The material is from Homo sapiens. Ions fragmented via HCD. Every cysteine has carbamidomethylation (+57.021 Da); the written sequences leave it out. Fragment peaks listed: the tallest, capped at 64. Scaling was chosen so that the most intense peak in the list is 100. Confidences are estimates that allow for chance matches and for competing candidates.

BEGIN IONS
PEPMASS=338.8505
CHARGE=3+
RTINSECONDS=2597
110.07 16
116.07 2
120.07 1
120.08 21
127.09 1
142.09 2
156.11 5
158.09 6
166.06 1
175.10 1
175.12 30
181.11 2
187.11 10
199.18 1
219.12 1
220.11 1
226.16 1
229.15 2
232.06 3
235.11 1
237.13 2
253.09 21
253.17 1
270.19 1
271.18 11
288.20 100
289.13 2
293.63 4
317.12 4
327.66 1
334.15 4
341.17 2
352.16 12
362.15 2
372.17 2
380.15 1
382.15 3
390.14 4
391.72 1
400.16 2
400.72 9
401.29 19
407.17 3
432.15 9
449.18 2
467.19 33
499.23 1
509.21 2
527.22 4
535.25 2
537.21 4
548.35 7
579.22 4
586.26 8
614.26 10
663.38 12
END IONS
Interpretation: DVHDFLLR - 99%
Mods: none
Formula: C46H71N13O13
Monoisotopic mass: 1013.5294 Da
Error: +0.2 ppm
Explained intensity: 81%
Species: Homo sapiens
Observed mass: 1013.530 Da
Residues the ladder does not order: D1-V2
Peak annotations: 175.12: y1, 288.20: y2, 401.29: y3, 548.35: y4, 663.38: y5, 400.72: y6(2+), 352.16: b3, 467.19: b4, 614.26: b5, 158.09: y1-17, 270.19: y2-18, 271.18: y2-17, 391.72: y6-18(2+), 334.15: b3-18, 449.18: b4-18, 187.11: a2, 586.26: a5, 237.13: int VH, 253.09: int HD, 400.16: int HDF, 110.07: Imm-H, 120.08: Imm-F